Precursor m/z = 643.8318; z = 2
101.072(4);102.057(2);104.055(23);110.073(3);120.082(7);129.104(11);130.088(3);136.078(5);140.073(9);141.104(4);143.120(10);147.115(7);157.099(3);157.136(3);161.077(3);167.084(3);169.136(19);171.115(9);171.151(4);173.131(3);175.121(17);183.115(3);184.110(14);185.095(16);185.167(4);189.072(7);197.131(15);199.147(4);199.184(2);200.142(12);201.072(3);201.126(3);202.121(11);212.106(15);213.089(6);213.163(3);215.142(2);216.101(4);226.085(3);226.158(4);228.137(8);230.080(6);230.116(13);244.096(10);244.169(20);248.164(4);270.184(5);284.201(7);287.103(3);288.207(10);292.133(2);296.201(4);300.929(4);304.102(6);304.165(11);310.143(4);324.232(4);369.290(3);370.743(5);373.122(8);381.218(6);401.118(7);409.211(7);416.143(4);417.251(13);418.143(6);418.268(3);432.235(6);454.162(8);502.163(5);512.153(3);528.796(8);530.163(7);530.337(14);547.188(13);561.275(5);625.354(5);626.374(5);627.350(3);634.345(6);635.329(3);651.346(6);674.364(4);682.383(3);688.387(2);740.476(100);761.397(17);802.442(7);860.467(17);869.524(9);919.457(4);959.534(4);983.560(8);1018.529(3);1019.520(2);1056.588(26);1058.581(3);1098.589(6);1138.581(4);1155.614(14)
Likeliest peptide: MGDNEPILLER - 99%
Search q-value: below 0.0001
Precursor neutral mass: 1285.649 Da
Residues the ladder does not order: P6-I7
Interpreted peaks:
* 175.12 = y1
* 304.17 = y2
* 417.25 = y3
* 530.34 = y4
* 740.48 = y6
* 370.74 = y6 2+
* 869.52 = y7
* 983.56 = y8
* 1098.59 = y9
* 1155.61 = y10
* 189.07 = b2
* 304.10 = b3
* 418.14 = b4
* 547.19 = b5
* 1138.58 = y10-NH3
* 401.12 = b4-NH3
* 530.16 = b5-NH3
* 161.08 = a2
* 287.10 = int(GDN)
* 324.23 = int(PIL)
* 416.14 = int(GDNE)
* 102.06 = Imm-E
* 104.06 = Imm-M

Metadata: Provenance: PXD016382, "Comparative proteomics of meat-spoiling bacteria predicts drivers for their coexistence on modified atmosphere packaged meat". Recorded for this sample: material: bacterial cells; medium: meat simulation medium; time: exponential growth phase. Protease: trypsin. MS2 spectra: HCD, acquired on Q Exactive HF-X.